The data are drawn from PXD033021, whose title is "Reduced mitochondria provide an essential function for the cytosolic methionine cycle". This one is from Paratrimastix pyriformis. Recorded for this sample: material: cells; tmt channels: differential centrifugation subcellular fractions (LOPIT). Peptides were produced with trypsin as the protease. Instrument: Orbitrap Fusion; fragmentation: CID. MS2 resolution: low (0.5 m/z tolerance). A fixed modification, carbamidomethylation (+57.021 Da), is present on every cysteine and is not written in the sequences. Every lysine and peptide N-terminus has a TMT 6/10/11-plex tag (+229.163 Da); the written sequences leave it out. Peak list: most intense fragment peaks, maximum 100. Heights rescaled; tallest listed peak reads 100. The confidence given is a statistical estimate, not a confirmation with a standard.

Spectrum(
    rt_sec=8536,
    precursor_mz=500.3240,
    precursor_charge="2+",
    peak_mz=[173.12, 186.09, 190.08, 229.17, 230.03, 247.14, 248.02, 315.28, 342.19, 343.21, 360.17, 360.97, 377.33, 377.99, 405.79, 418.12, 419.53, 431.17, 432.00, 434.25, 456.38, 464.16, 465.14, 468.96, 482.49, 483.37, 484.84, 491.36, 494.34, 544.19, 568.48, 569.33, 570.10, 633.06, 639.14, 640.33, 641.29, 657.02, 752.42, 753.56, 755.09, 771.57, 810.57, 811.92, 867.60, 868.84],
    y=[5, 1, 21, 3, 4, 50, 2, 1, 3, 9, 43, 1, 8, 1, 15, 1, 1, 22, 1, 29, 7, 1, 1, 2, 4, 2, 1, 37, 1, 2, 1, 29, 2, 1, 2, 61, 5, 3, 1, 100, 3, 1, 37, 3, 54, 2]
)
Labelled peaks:
y2 190.08
y3 247.14
y4 360.17
y5 431.17
y6 544.19
b1 343.21
b2 456.38
b3 569.33
b5 753.56
b6 810.57
b7 867.60
y2-NH3 173.12
y3-H2O 229.17
y3-NH3 230.03
y4-H2O 342.19
b4 or y7-NH3 640.33
parent-H2O(2+) 491.36
y5 isotope 432.00
Likeliest peptide: ILIALGGN [high]
Calculated monoisotopic mass: 998.6327 Da | Mass error: +0.7 ppm | Matched intensity: 83% | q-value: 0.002 | Source protein: Carbamate kinase (PAPYR_6208, A0ABQ8UFR7) | Location: 3-10 | Organism: Paratrimastix pyriformis | Peptide ends: one end was not made by the enzyme